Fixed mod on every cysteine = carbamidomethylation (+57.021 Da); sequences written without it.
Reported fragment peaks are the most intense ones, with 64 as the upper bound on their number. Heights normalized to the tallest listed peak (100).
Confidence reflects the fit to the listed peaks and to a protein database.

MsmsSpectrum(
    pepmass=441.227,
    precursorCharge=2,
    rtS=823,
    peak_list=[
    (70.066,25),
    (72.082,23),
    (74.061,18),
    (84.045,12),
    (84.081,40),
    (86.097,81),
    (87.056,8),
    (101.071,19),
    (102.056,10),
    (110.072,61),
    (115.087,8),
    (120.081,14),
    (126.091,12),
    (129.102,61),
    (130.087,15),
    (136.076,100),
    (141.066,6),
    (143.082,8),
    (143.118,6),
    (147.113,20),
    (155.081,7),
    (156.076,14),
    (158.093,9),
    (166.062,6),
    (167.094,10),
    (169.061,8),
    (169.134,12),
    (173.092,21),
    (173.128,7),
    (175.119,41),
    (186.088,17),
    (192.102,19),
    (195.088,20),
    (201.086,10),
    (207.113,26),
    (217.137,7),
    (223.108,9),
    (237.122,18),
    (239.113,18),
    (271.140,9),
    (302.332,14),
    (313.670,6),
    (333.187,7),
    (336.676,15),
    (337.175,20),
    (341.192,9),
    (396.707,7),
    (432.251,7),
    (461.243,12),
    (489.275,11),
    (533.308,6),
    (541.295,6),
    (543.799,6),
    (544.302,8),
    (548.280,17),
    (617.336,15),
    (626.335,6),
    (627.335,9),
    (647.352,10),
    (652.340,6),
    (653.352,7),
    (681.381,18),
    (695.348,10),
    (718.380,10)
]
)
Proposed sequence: YTNQISR
Match probability: 75%
Other possibilities: AYNTVGTR, 15%
Precursor neutral mass: 880.439 Da
Annotation under the best match:
| m/z | ion |
|---|---|
| 74.061 | immonium T |
| 84.045 | immonium Q-NH3 |
| 86.097 | immonium L/I |
| 87.056 | immonium N |
| 101.071 | immonium Q |
| 136.076 | immonium Y |
| 158.093 | y1-NH3 |
| 175.119 | y1 |
| 237.122 | a2 |
| 617.336 | y5 |
| 718.380 | y6 |

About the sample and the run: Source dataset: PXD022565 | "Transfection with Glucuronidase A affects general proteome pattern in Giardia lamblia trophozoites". Sample origin: Giardia duodenalis assemblage B. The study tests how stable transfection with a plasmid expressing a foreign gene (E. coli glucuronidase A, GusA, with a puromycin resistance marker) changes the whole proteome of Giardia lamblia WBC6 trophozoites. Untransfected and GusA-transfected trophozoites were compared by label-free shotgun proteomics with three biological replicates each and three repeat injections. Sample conditions: strain: WBC6; material: trophozoites; genotype: wild type (untransfected); medium: modified TYI-S-33. Proteins were subjected to digestion with trypsin. Run on Q Exactive HF, fragmented with HCD.